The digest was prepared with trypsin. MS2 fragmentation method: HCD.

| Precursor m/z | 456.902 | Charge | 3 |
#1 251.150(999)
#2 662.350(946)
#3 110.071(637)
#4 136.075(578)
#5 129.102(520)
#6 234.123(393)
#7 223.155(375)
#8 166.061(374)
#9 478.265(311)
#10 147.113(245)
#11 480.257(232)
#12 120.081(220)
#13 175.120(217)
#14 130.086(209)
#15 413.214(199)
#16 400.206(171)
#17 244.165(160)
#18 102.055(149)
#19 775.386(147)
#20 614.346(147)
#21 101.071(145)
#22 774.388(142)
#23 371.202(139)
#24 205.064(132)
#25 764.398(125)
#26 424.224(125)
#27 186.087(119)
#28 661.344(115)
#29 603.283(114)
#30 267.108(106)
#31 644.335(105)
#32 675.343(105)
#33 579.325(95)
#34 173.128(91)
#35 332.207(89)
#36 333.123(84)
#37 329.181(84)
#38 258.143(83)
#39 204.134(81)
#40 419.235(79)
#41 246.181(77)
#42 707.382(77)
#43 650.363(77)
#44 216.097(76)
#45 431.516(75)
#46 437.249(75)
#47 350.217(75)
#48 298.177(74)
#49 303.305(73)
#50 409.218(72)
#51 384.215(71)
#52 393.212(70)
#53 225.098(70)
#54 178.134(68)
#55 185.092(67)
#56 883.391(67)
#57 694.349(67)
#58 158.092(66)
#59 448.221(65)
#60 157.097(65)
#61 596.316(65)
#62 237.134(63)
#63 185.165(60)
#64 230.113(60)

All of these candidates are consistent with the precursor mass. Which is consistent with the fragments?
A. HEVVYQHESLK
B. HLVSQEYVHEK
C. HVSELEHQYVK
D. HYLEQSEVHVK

B.

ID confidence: 99%
What each peak is: 101.07 (immonium Q) | 102.06 (immonium E) | 110.07 (immonium H) | 129.10 (y1-H2O) | 130.09 (y1-NH3) | 136.08 (immonium Y) | 147.11 (y1) | 223.16 (a2) | 251.15 (b2) | 258.14 (y2-H2O) | 332.21 (b3-H2O) | 350.22 (b3) | 413.21 (y3) | 419.24 (b4-H2O) | 437.25 (b4) | 603.28 (b10-NH3^2) | 675.34 (y5) | 694.35 (b6)
Looks chimeric with: M(+15.99)GGAVAAYR (2+), giving 175.12 (y1) | 205.06 (b2) | 333.12 (b4) | 409.22 (y3) | 480.26 (y4) | 579.33 (y5) | 650.36 (y6) | 707.38 (y7) | 764.40 (y8)